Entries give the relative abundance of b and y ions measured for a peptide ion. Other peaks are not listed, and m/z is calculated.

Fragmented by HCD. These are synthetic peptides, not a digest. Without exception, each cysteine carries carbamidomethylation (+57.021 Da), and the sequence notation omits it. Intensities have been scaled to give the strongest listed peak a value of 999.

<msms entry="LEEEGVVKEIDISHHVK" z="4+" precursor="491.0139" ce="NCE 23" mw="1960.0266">
<mz>147.113 243.134 246.181 260.653 304.169 360.711 372.177 383.240 402.559 435.582 487.612 520.299 530.626 539.288 572.625 573.641 603.336 605.648 607.331 616.655 621.317 652.870 657.309 702.404 730.915 795.436 835.442 859.957</mz>
<intensity>40 320 10 20 10 220 10 30 20 20 80 50 70 20 30 999 50 50 100 589 100 120 10 30 150 120 40 10</intensity>
<ion>"y1" "b2" "y2" "y4(2+)" "y5(2+)" "y6(2+)" "b3" "y3" "y10(3+)" "y11(3+)" "y13(3+)" "y4" "y14(3+)" "y9(2+)" "b15(3+)" "y15(3+)" "y10(2+)" "b16(3+)" "y5" "y16(3+)" "b11(2+)" "y11(2+)" "b6" "y12(2+)" "y13(2+)" "y14(2+)" "y7" "y15(2+)"</ion>
</msms>

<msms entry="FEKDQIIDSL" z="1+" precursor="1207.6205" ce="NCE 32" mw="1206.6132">
<mz>219.134 277.118 405.213 447.245 520.240 648.299 688.388 761.383 874.467 931.509 989.494 1076.526</mz>
<intensity>50 80 100 50 460 749 50 999 500 180 340 130</intensity>
<ion>"y2" "b2" "b3" "y4" "b4" "b5" "y6" "b6" "b7" "y8" "b8" "b9"</ion>
</msms>

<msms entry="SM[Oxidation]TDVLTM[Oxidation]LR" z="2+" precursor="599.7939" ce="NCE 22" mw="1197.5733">
<mz>175.119 235.075 288.203 336.122 435.238 451.149 482.760 536.286 550.218 556.278 649.370 663.302 748.439 764.349 863.466 911.385 964.513 1024.469</mz>
<intensity>60 689 90 160 100 200 20 430 230 70 669 120 260 30 320 30 999 20</intensity>
<ion>"y1" "b2" "y2" "b3" "y3" "b4" "y8(2+)" "y4" "b5" "y9(2+)" "y5" "b6" "y6" "b7" "y7" "b8" "y8" "b9"</ion>
</msms>

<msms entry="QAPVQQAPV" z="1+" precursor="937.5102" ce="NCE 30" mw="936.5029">
<mz>200.103 215.139 297.156 396.224 524.283 652.341 723.378 738.414</mz>
<intensity>80 260 90 200 999 110 380 170</intensity>
<ion>"b2" "y2" "b3" "b4" "b5" "b6" "b7" "y7"</ion>
</msms>

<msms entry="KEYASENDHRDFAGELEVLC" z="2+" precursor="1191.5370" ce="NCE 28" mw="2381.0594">
<mz>179.048 258.145 292.133 391.201 421.208 492.245 520.244 579.277 633.328 708.320 746.826 782.345 810.856 819.392 822.363 875.377 931.919 937.390 981.437 996.440 1045.974 1062.968 1074.449 1102.516 1127.490 1230.550 1308.625 1345.577 1445.684 1492.645 1563.682 1674.754 1749.746</mz>
<intensity>90 10 80 30 30 50 20 20 30 40 20 40 20 30 20 170 220 260 10 899 999 120 40 999 50 40 40 70 200 30 60 30 20</intensity>
<ion>"y1" "b2" "y2" "y3" "b3" "b4" "y4" "b5" "y5" "b6" "b12(2+)" "b13(2+)" "b14(2+)" "y7" "b7" "b15(2+)" "b16(2+)" "b8" "y17(2+)" "b17(2+)" "b18(2+)" "y18(2+)" "b9" "b19(2+)" "y19(2+)" "b10" "y11" "b11" "y12" "b12" "b13" "y14" "b15"</ion>
</msms>

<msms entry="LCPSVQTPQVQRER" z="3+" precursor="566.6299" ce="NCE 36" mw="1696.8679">
<mz>175.119 274.122 304.162 456.754 507.278 571.307 620.841 664.357 712.884 792.899 912.501 1013.549</mz>
<intensity>80 110 10 60 40 100 100 250 999 20 60 10</intensity>
<ion>"y1" "b2" "y2" "y7(2+)" "y8(2+)" "y9(2+)" "y10(2+)" "y11(2+)" "y12(2+)" "y13(2+)" "y7" "y8"</ion>
</msms>

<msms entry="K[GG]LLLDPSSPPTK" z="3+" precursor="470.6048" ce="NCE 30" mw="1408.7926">
<mz>147.113 221.637 345.213 356.229 357.195 414.709 442.266 469.313 471.251 529.298 582.397 584.335 616.330 697.424 713.383 828.410</mz>
<intensity>180 150 230 350 999 30 899 939 300 609 320 90 569 749 689 110</intensity>
<ion>"y1" "y4(2+)" "y3" "b2" "y7(2+)" "y8(2+)" "y4" "b3" "y9(2+)" "y5" "b4" "y11(2+)" "y6" "b5" "y7" "y8"</ion>
</msms>

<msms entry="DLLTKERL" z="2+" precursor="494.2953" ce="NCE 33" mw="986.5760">
<mz>132.102 229.118 273.174 288.203 323.698 342.202 380.240 417.246 428.748 436.782 443.250 545.341 646.388 759.472</mz>
<intensity>10 430 20 60 160 60 310 130 50 100 30 300 999 500</intensity>
<ion>"y1" "b2" "y4(2+)" "y2" "y5(2+)" "b3" "y6(2+)" "y3" "b7(2+)" "y7(2+)" "b4" "y4" "y5" "y6"</ion>
</msms>

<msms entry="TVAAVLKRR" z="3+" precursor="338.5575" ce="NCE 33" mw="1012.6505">
<mz>175.119 201.123 230.161 286.703 331.220 336.237 371.756 407.275 456.809 459.315 572.399 671.468 742.505</mz>
<intensity>400 90 20 60 20 120 190 999 140 60 80 30 20</intensity>
<ion>"y1" "b2" "y3(2+)" "y4(2+)" "y2" "y5(2+)" "y6(2+)" "y7(2+)" "y8(2+)" "y3" "y4" "y5" "y6"</ion>
</msms>

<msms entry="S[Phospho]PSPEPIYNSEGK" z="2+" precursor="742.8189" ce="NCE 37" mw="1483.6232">
<mz>147.113 204.134 265.058 333.177 352.090 420.209 454.230 534.252 697.315 810.399 907.452 1036.495 1133.547 1220.579</mz>
<intensity>200 340 659 80 120 210 230 310 529 140 999 130 280 40</intensity>
<ion>"y1" "y2" "b2" "y3" "b3" "y4" "y8(2+)" "y5" "y6" "y7" "y8" "y9" "y10" "y11"</ion>
</msms>

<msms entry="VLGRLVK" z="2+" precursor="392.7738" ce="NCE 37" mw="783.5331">
<mz>147.113 213.160 246.181 343.240 359.265 426.282 515.366 539.366 572.388 638.435 685.472</mz>
<intensity>160 60 90 80 40 320 10 220 909 30 999</intensity>
<ion>"y1" "b2" "y2" "y6(2+)" "y3" "b4" "y4" "b5" "y5" "b6" "y6"</ion>
</msms>